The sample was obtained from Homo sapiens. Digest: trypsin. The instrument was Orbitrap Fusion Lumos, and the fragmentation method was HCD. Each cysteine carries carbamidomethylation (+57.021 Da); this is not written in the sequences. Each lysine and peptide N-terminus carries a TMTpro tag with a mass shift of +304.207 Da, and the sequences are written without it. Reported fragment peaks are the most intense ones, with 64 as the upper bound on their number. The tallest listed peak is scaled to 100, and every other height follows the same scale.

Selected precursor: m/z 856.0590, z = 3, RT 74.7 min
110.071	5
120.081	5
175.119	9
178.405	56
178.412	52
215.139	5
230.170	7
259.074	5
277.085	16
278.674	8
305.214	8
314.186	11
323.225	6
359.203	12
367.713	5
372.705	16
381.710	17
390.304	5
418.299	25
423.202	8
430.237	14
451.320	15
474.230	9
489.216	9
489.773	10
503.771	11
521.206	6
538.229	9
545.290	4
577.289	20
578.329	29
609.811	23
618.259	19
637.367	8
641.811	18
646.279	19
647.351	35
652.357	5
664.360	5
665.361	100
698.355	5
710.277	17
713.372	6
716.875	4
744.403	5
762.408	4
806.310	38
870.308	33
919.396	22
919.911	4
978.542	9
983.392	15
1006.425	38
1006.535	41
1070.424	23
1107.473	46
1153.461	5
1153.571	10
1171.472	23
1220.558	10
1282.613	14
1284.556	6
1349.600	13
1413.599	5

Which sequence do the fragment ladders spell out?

For precursor m/z 856.0590 and charge 3+: neutral mass 2565.155 Da.

y series, C-terminal end first, starting from the mass of water plus a proton (19.018):
y1 175.119: +156.101 = R
y3 423.202: +248.083 = possibly M(+15.99) + T (order not shown)
y4 538.229: +115.027 = D
y6 710.277: +172.048 = possibly D + G (order not shown)
y7 870.308: +160.031 = C(+57.02)
y8 983.392: +113.084 = L/I
y9 1070.424: +87.032 = S
y10 1171.472: +101.048 = T
y11 1284.556: +113.084 = L/I
y12 1413.599: +129.043 = E
Beyond the last y ion, up to the whole peptide (MH+): 1152.56 = an unassigned stretch

The b-ion series, read from the N-terminus, with a start of 1.007 (one proton):
b1 418.299: +417.292 = L/I with the terminal +304.21
b2 578.329: +160.030 = C(+57.02)
b3 665.361: +87.032 = S
b4 762.408: +97.047 = P
b6 1006.535: +244.127 = possibly F + P, or L/I + M (order not shown)
b7 1153.571: +147.036 = M(+15.99)
b8 1282.613: +129.042 = E

From these steps alone: LCSP[gap 244.127]M(+15.99)ELTSLC[gap 172.048]D[gap 248.083]R. L is written for L/I.

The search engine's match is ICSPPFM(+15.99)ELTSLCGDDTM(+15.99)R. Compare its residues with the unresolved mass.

Gap 244.127 -> PF (244.121)
Gap 172.048 -> GD (172.048)
Gap 248.083 -> TM(+15.99) (248.083)
The whole peptide comes to 2565.154 Da, against 2565.155 measured.

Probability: 0.99
Peaks accounted for:
* 120.08 = imm. F
* 175.12 = y1
* 215.14 = internal LT
* 259.07 = internal M(+15.99)E-H2O
* 277.09 = internal M(+15.99)E
* 305.21 = whole tag
* 359.20 = y3-CH4SO
* 390.30 = a1
* 418.30 = b1
* 423.20 = y3
* 474.23 = y4-CH4SO
* 489.22 = internal PPFM(+15.99)
* 521.21 = y4-NH3
* 538.23 = y4
* 578.33 = b2
* 618.26 = internal PPFM(+15.99)E
* 637.37 = a3
* 646.28 = y6-CH4SO
* 647.35 = b3-H2O
* 665.36 = b3
* 710.28 = y6
* 744.40 = b4-H2O
* 762.41 = b4
* 806.31 = y7-CH4SO
* 870.31 = y7
* 919.40 = y8-CH4SO
* 978.54 = a6
* 983.39 = y8
* 1006.43 = y9-CH4SO
* 1006.54 = b6
* 1070.42 = y9
* 1107.47 = y10-CH4SO
* 1153.46 = y10-H2O
* 1153.57 = b7
* 1171.47 = y10
* 1220.56 = y11-CH4SO
* 1282.61 = b8
* 1284.56 = y11
* 1349.60 = y12-CH4SO
* 1413.60 = y12